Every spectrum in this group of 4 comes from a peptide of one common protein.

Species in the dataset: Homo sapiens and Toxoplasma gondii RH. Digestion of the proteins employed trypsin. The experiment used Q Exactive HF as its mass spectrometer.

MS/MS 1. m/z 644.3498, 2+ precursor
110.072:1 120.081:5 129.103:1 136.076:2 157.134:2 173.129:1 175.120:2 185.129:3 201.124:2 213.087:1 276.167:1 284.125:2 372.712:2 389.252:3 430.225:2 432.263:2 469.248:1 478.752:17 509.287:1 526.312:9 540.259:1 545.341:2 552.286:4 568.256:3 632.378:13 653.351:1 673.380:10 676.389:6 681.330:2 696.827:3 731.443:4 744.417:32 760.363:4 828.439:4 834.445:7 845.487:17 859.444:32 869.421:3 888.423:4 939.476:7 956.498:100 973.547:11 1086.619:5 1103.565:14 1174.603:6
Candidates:
- LAFPDAFHLTR - 99%
Peak identities: H immonium at 110.072 | F immonium at 120.081 | a2 at 157.134 | y1 at 175.120 | b2 at 185.129 | internal PD at 213.087 | y2 at 276.167 | internal PDA at 284.125 | y6++ at 372.712 | y3 at 389.252 | y7++ at 430.225 | y8++ at 478.752 | y4-NH3 at 509.287 | y4 at 526.312 | y9++ at 552.286 | internal PDAFH at 568.256 | y5 at 673.380 | y6 at 744.417 | y7 at 859.444 | y8-NH3 at 939.476 | y8 at 956.498 | y9 at 1103.565 | y10 at 1174.603
Likely co-fragmented peptide: SLLQNVSISLGR (2+, m/z 643.88): b2 at 201.124 | y5 at 545.341 | y6 at 632.378 | y7 at 731.443 | y8 at 845.487 | y9 at 973.547

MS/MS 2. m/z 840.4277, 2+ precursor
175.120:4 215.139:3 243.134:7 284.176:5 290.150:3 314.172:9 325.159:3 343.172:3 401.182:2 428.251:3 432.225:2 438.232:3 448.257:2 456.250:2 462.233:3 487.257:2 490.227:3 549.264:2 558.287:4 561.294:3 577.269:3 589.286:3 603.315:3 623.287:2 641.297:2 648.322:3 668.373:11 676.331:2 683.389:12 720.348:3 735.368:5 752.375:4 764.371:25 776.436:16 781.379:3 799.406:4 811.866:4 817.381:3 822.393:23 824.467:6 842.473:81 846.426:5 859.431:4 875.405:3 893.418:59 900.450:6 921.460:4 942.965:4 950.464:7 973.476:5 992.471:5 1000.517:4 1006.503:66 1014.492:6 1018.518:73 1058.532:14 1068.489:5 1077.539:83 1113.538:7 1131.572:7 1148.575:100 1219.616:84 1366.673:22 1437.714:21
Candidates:
- LEAFAAAIETQQTMR - 99%
Peak identities: y1 at 175.120 | a2 at 215.139 | b2 at 243.134 | internal AFA at 290.150 | b3 at 314.172 | b6 at 603.315 | y6 at 764.371 | y7-H2O at 875.405 | y7 at 893.418 | y8 at 1006.503 | y9 at 1077.539 | y10 at 1148.575 | y11 at 1219.616 | y12 at 1366.673 | y13 at 1437.714

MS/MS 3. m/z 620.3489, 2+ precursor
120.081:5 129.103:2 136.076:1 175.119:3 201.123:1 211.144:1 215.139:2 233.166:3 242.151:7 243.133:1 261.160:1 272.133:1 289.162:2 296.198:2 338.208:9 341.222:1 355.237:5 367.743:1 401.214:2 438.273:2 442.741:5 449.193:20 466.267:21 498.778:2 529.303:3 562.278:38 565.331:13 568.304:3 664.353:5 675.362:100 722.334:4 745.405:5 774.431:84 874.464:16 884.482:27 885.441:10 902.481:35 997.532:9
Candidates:
- (pyro)-QILQVLLC(cam)NR - 99%
Peak identities: y1 at 175.119 | internal LQ at 242.151 | y2-NH3 at 272.133 | y2 at 289.162 | b3 at 338.208 | internal LQV at 341.222 | internal ILQ at 355.237 | a4 at 438.273 | y3 at 449.193 | b4 at 466.267 | y4 at 562.278 | b5 at 565.331 | y5 at 675.362 | y6 at 774.431 | y7 at 902.481

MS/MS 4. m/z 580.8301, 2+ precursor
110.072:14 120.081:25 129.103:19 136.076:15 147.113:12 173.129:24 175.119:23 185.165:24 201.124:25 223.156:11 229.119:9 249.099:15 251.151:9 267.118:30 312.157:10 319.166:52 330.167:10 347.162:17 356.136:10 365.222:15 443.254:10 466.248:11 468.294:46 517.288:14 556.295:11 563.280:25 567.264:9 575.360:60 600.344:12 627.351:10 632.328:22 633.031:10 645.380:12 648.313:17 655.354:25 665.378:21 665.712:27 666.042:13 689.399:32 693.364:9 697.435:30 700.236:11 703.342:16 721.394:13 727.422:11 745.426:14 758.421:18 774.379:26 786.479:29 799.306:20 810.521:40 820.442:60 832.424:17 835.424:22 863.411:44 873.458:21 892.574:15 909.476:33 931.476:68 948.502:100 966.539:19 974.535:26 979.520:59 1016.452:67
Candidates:
- VIQMNPLFAK - 99%
Peak identities: F immonium at 120.081 | y1-H2O at 129.103 | y1 at 147.113 | a2 at 185.165 | y2-NH3 at 201.124 | y3 at 365.222 | y5 at 575.360 | y6 at 689.399 | y7 at 820.442 | y8-NH3 at 931.476 | y8 at 948.502

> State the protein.
Serine/threonine-protein phosphatase T (BN1205_096300, B6K8R8, Toxoplasma gondii).

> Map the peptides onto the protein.
QILQVLLCNR (102-111), VIQMNPLFAK (131-140), LEAFAAAIETQQTMR (189-203), LAFPDAFHLTR (342-352).

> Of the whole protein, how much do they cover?
That is 46 of 548 residues, so 8%.